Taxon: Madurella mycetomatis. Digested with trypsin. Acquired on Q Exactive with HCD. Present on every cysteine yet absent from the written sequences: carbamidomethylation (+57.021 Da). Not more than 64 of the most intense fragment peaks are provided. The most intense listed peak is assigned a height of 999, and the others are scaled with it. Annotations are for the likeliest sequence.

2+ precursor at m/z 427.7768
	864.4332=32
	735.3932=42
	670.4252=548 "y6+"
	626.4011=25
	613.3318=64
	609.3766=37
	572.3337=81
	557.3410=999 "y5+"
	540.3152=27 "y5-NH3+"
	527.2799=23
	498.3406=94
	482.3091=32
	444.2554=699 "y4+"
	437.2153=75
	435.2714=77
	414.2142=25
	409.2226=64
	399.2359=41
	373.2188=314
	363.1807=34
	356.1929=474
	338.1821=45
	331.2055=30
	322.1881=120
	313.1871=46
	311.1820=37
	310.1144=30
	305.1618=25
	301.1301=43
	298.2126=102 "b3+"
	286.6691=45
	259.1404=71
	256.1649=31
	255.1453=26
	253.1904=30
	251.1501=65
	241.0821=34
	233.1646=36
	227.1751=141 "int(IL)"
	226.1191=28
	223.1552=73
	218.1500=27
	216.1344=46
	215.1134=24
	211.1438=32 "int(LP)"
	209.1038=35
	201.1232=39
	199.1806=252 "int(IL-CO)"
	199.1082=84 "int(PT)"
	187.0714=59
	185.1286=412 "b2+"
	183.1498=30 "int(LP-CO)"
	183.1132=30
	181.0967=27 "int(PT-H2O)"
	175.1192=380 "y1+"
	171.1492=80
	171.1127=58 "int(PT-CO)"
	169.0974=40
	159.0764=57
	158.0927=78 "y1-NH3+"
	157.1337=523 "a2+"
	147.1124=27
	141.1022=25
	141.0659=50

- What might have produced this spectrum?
  1. LAILPTAR - confident
Another precursor seems to contribute: VGEEEYHLFR [z=3] - y2+ (322.19) | y3+ (435.27) | y4+ (572.33) | y5+ (735.39) | y6+ (864.43)